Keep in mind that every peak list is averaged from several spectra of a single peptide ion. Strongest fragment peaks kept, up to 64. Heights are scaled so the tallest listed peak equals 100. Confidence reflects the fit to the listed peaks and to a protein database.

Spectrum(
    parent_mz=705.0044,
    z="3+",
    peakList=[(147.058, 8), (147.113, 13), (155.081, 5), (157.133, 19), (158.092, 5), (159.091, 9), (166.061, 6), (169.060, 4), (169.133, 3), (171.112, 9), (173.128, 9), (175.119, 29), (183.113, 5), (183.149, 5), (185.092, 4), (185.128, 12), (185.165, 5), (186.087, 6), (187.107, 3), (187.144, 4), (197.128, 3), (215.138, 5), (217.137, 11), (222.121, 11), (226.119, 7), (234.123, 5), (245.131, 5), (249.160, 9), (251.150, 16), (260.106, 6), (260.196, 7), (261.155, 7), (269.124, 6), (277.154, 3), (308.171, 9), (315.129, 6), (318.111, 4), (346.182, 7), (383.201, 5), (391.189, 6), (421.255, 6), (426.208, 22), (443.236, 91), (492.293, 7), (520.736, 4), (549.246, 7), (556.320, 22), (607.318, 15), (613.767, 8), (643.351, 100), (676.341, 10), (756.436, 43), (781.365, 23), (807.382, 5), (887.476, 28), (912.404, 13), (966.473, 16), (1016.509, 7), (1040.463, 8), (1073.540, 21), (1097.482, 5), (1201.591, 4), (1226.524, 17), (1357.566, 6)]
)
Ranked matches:
1. IHGLADC(+71.04)MQGEMISLPGNR (prob. 0.99)
Calculated mass: 2111.9915 Da; Explained intensity: 80%; Bonds covered: 16 of 18; Species: Escherichia coli; Order taken from the database: I1-H2, G17-N18
Peak identities: y1 at 175.119; y3 at 346.182; y4 at 443.236; y4(2+) at 222.121; y5 at 556.320; y6 at 643.351; y7 at 756.436; y8 at 887.476; y9 at 1016.509; y10 at 1073.540; y11 at 1201.591; b2 at 251.150; b3 at 308.171; b4 at 421.255; b5 at 492.293; b6 at 607.318; b7 at 781.365; b7(2+) at 391.189; b8 at 912.404; b9 at 1040.463; b9(2+) at 520.736; b10 at 1097.482; b10(2+) at 549.246; b11 at 1226.524; b11(2+) at 613.767; b12 at 1357.566; y1-NH3 at 158.092; y4-NH3 at 426.208; internal PG at 155.081; internal LA-CO at 157.133; internal GL at 171.112; internal LA at 185.128; internal QG at 186.087; internal MI-CO at 217.137; internal MI at 245.131; internal MQ at 260.106; internal PGN at 269.124; internal QGE at 315.129; internal GEM at 318.111

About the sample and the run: Species sampled: Escherichia coli. The fragments were produced by HCD.